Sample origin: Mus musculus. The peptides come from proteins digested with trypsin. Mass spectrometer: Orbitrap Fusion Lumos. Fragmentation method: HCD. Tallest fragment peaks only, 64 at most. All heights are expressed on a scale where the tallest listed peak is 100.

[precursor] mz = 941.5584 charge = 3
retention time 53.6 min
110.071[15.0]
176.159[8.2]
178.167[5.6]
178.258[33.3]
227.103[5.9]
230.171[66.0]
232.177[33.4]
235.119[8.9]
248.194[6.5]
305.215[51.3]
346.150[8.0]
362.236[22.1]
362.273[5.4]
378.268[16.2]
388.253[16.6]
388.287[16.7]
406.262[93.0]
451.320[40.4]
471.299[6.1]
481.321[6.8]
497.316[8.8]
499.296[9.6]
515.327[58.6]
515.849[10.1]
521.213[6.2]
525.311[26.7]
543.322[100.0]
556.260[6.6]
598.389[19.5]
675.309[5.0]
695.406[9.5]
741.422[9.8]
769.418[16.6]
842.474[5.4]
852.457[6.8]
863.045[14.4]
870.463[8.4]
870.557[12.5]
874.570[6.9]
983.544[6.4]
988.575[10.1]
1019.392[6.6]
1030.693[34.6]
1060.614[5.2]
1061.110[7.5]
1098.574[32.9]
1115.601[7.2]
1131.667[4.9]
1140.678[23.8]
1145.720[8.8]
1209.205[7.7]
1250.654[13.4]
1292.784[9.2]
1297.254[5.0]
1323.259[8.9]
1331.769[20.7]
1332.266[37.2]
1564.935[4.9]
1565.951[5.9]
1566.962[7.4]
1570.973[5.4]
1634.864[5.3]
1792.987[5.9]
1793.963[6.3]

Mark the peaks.
H immonium at 110.071 | int(PE) at 227.103 | int(HP) at 235.119 | whole tag at 305.215 | a1 at 378.268 | b1 at 406.262 | y1 at 451.320 | a2 at 515.327 | y3²⁺ at 515.849 | b2-H2O at 525.311 | b2 at 543.322 | int(PETLD) at 556.260 | y2 at 598.389 | int(DK(+304.21)F) at 695.406 | a4 at 741.422 | b4 at 769.418 | a5 at 842.474 | b5-H2O at 852.457 | y6²⁺ at 863.045 | b5 at 870.463 | b6 at 983.544 | y3 at 1030.693 | b7 at 1098.574 | y11-H2O²⁺ at 1131.667 | y11²⁺ at 1140.678 | y4 at 1145.720 | y12²⁺ at 1209.205 | y5 at 1292.784 | b10 at 1792.987

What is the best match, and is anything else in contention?
1. (+304.21)-THPETLDK(+304.21)FDK(+304.21)FK(+304.21) [0.99]

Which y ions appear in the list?
y1, y2, y3, y4, y5, y6, y11 and y12.

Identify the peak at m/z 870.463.
Ion: b5. m/z: 870.463. Corresponds to the first 5 residues (THPET), charge 1+.